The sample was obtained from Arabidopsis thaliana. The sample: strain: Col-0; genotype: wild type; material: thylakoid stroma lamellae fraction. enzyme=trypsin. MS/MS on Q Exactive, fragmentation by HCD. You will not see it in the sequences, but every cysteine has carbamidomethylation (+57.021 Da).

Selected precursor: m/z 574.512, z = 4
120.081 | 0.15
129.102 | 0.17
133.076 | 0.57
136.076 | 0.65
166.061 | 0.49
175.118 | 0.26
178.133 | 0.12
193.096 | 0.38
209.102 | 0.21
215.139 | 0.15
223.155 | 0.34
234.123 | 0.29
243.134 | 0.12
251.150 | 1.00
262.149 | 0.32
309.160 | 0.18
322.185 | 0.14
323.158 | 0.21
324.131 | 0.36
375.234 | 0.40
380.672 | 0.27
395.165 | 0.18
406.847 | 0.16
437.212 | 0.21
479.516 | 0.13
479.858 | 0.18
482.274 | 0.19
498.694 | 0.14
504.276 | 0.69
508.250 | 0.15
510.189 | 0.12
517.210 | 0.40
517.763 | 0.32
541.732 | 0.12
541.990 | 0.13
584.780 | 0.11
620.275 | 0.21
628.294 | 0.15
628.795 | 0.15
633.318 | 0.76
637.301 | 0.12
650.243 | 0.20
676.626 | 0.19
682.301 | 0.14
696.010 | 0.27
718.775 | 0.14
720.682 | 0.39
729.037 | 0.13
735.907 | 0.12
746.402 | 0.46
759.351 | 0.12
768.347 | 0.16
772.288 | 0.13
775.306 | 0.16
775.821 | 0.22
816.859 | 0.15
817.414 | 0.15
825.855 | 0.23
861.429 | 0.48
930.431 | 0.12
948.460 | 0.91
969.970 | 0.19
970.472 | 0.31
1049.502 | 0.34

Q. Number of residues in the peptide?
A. A total of 20 residues.

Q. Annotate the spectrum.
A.
m/z 175.118: y1
m/z 262.149: y2
m/z 375.234: y3
m/z 504.276: y4
m/z 633.318: y5
m/z 746.402: y6
m/z 861.429: y7
m/z 948.460: y8
m/z 1049.502: y9
m/z 637.301: y11++
m/z 768.347: y13++
m/z 825.855: y14++
m/z 620.275: y16+++
m/z 682.301: y18+++
m/z 251.150: b2
m/z 322.185: b3
m/z 437.212: b4
m/z 508.250: b5
m/z 323.158: b6++
m/z 380.672: b7++
m/z 775.306: b14++
m/z 517.210: b14+++
m/z 584.780: y10-H2O++
m/z 628.294: y11-H2O++
m/z 628.795: y11-NH3++
m/z 759.351: y13-H2O++
m/z 816.859: y14-H2O++
m/z 223.155: a2
m/z 209.102: HA internal
m/z 215.139: LE-CO internal
m/z 243.134: LE internal
m/z 324.131: HAD internal
m/z 395.165: HADA internal
m/z 120.081: immonium F

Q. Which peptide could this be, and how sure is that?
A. LHADAHDFDSHTSDLEEISR
Estimated confidence: firm, 99%

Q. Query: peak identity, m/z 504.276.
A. The peak at m/z 504.276 belongs to y4, i.e. the last 4 residues (EISR), charge 1+.